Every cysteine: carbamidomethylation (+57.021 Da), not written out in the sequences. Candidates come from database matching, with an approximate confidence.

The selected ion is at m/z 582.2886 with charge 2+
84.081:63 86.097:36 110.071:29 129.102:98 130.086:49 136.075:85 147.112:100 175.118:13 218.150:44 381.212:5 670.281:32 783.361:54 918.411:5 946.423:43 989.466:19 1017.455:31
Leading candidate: [Gln->pyro-Glu]-QSERGEIYAK
P(correct): 90%
Mods: cyclisation to pyroglutamate on the N-terminus | Chemical formula: C50H78N14O18 | Mass error: +0.7 ppm | Matched intensity: 93% | Taxon: Pseudomonas putida | Neutral mass: 1162.563 Da | Order taken from the database: Q1-E6
Labelled peaks: 147.112: y1, 129.102: y1-18, 136.075: imm Y, 84.081: imm K-17, 783.361: b7, 130.086: y1-17, 218.150: y2, 946.423: b8, 86.097: imm L/I, 670.281: b6, 1017.455: b9, 989.466: a9, 381.212: y3

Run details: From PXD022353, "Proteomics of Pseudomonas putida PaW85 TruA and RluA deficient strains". Source species: Pseudomonas putida KT2440. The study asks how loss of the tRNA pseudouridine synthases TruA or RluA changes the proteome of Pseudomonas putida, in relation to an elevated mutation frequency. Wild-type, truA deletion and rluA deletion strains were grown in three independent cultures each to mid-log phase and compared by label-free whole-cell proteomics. Proteolysis was carried out with trypsin. The instrument used was LTQ Orbitrap XL.